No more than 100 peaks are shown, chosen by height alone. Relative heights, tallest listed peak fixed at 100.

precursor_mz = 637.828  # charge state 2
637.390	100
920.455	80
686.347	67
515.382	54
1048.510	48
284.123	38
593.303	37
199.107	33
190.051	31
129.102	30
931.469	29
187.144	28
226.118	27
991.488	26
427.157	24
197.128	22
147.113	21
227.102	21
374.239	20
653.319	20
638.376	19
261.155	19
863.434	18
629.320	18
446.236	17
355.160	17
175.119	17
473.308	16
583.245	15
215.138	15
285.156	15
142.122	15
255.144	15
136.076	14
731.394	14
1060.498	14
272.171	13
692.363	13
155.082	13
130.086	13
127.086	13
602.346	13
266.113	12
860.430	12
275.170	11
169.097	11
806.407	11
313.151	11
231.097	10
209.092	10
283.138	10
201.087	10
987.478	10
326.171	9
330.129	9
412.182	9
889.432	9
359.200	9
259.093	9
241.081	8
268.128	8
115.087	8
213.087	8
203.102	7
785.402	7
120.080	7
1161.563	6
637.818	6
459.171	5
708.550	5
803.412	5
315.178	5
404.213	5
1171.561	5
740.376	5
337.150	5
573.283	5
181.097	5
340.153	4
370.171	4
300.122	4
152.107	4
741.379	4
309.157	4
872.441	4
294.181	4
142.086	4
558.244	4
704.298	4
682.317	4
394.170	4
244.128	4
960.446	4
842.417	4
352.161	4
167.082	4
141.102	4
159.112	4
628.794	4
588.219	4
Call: LTEAEEEVLNK
Confidence: very strong
Modifications: none; Theoretical neutral mass: 1273.6402 Da; Matched intensity: 21%; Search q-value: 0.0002; Measured neutral mass: 1273.641 Da
Fragment matches:
* 129.102 = y1-H2O
* 931.469 = y8
* 187.144 = a2
* 197.128 = b2-H2O
* 147.113 = y1
* 374.239 = y3
* 261.155 = y2
* 629.320 = parent-NH3^2
* 473.308 = y4
* 215.138 = b2
* 731.394 = y6
* 130.086 = y1-NH3
* 602.346 = y5
* 860.430 = y7
* 326.171 = b3-H2O
* 330.129 = int. EAE
* 1161.563 = y10
* 459.171 = int. EAEE
* 244.128 = y2-NH3
* 842.417 = y7-H2O

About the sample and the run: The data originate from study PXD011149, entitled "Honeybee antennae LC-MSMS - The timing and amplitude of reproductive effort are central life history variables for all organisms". Sample source (organism): Apis mellifera. The study asks why honey bees selected for royal jelly production raise far more queens, focusing on sensory differences in nurse bees. Antennal proteomes of nurse bees from unselected Italian bees and royal jelly bees (3 colonies each) were compared by label-free quantification. Enzyme: trypsin. Instrument for these spectra: Q Exactive.